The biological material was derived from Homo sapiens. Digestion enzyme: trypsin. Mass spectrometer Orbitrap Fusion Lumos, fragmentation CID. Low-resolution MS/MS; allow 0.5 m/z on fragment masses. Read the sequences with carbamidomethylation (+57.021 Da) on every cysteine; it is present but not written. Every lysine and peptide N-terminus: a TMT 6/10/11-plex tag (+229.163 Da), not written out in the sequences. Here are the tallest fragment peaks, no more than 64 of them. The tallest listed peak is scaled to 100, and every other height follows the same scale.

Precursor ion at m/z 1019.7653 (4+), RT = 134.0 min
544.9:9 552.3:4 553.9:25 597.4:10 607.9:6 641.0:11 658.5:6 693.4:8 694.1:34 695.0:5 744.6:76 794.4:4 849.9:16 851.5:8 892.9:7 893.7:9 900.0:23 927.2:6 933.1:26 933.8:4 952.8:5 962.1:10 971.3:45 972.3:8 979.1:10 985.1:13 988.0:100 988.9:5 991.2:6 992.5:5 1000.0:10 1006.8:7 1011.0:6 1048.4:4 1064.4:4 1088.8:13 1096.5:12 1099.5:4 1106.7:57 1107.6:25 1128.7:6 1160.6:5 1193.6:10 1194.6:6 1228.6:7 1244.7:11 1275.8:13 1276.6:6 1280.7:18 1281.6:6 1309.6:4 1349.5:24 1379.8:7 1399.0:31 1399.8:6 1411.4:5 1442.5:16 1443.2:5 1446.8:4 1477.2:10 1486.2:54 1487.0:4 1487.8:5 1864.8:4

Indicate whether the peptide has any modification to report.
Negative.

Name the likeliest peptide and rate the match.
GTSTSRPLNATATPLSGVSYEDDFVSSPGTGTSTEK
Match confidence: 99%

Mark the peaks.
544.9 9 unassigned
552.3 4 unassigned
553.9 25 y9++
597.4 10 y10++
607.9 6 b10++
641.0 11 y11++
658.5 6 b11++
693.4 8 y4+
694.1 34 b12++
695.0 5 unassigned
744.6 76 b13++
794.4 4 y5+
849.9 16 b15++
851.5 8 y6+
892.9 7 b16++
893.7 9 unassigned
900.0 23 unassigned
927.2 6 unassigned
933.1 26 unassigned
933.8 4 unassigned
952.8 5 unassigned
962.1 10 b18-H2O++
971.3 45 b18++
972.3 8 unassigned
979.1 10 unassigned
985.1 13 unassigned
988.0 100 unassigned
988.9 5 unassigned
991.2 6 unassigned
992.5 5 y8-NH3+
1000.0 10 unassigned
1006.8 7 unassigned
1011.0 6 unassigned
1048.4 4 unassigned
1064.4 4 unassigned
1088.8 13 unassigned
1096.5 12 b20++
1099.5 4 unassigned
1106.7 57 y9+
1107.6 25 y9+ iso1
1128.7 6 unassigned
1160.6 5 b21++
1193.6 10 y10+
1194.6 6 y10+ iso1
1228.6 7 unassigned
1244.7 11 unassigned
1275.8 13 b23++
1276.6 6 unassigned
1280.7 18 y11+
1281.6 6 y11+ iso1
1309.6 4 unassigned
1349.5 24 b24++
1379.8 7 y12+
1399.0 31 b25++
1399.8 6 unassigned
1411.4 5 unassigned
1442.5 16 b26++
1443.2 5 unassigned
1446.8 4 unassigned
1477.2 10 b27-NH3++ or b27-H2O++
1486.2 54 b27++
1487.0 4 unassigned
1487.8 5 b13+
1864.8 4 unassigned

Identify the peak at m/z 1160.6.
The peak at m/z 1160.6 is b21++: the first 21 residues (GTSTSRPLNATATPLSGVSYE), charge 2+.

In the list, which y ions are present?
y4, y5, y6, y9, y10, y11 and y12.

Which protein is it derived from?
Centrosome-associated protein 350 (CEP350, Q5VT06), residues 1087 to 1122.